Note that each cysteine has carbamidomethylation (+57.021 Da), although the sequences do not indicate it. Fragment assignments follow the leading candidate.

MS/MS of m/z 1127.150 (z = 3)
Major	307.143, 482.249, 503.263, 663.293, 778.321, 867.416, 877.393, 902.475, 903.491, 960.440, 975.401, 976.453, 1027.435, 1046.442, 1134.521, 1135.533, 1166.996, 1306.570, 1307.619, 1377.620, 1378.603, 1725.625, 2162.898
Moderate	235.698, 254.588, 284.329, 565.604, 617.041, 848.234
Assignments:
| m/z | ion |
|---|---|
| 307.143 | y2 +CK |
| 503.263 | y4 +PV |
| 663.293 | y5 +C |
| 778.321 | y6 +D |
| 877.393 | y7 +V |
| 976.453 | y8 +V |
| 1134.521 | y10 +GT |
| 1306.570 | y12 +GD |
| 1377.620 | y13 +A |
| 1166.996 | y25++ |
| 975.401 | b10 |
| 1046.442 | b11 +A |
| 1135.533 | y10 13C |
Best candidate: SACSACLGPAAPAAANSSGDGGAAGDGTVVDCPVCK with an M+1 precursor
Match probability: 0.55
Could also be: SACSACLGPAAPAAAN(+0.98)SSGDGGAAGDGTVVDCPVCK (0.35)
The extra dalton could be deamidation or an isotope peak.
Protein match: Transcription intermediary factor 1-beta (TRIM28, Q13263)
Location: 86-121
Precursor neutral mass: 3378.428 Da (M+1 peak)

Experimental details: Organism of origin: Homo sapiens. Frag. method: HCD.